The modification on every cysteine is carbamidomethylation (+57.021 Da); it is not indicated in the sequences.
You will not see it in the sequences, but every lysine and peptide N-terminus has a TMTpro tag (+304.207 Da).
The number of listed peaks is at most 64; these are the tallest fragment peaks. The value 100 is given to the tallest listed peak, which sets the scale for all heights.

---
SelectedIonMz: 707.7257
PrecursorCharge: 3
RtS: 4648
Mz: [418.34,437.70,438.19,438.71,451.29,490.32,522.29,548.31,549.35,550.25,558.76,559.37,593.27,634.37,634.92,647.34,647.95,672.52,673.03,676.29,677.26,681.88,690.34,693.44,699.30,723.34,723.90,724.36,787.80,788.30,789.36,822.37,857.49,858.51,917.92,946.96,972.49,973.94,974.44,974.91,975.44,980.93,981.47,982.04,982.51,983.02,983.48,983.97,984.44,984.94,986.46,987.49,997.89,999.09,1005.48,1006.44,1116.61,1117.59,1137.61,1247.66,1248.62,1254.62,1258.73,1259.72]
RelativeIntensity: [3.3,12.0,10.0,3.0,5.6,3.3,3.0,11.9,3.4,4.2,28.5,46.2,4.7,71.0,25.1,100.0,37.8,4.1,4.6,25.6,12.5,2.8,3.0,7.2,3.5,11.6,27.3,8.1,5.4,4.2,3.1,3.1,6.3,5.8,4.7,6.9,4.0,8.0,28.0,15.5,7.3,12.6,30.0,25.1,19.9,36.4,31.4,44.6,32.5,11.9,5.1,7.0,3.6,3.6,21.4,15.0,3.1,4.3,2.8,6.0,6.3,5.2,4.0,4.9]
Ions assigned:
451.29	y3
548.31	y4
437.70	y7++
1116.61	y9
558.76	y9++
723.90	y12++
490.32	b2
676.29	b4
1005.48	b7
1247.66	b9
974.44	b15++
857.49	y7-NH3
987.49	b7-H2O
549.35	y4 13C
677.26	b4 13C
1006.44	b7 13C
Leading candidate: GQADLTDIEGLRPYLR [90%]
Modifications: only the fixed ones
Formula: C87[13C]7H154N24[15N]2O29
Calculated mass: 2120.1551 Da
Precursor mass error: +0.1 ppm
Matched intensity: 24%
Protein match: Arginase (KY5_6832, A0A291QJ67)
Taxon: Streptomyces formicae
Stretches of unproven order: G1-Q2, A3-D4, L5-D7, I8-E9, G10-R12, Y14-L15

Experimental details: Material from Streptomyces formicae was analysed. Sample details: material: whole-cell biomass; medium: SFM agar; time: 5 days growth. Protein cleavage by trypsin. The instrument in this experiment was Orbitrap Eclipse; ions were fragmented by CID. The fragment scans are low resolution (about ±0.5 m/z).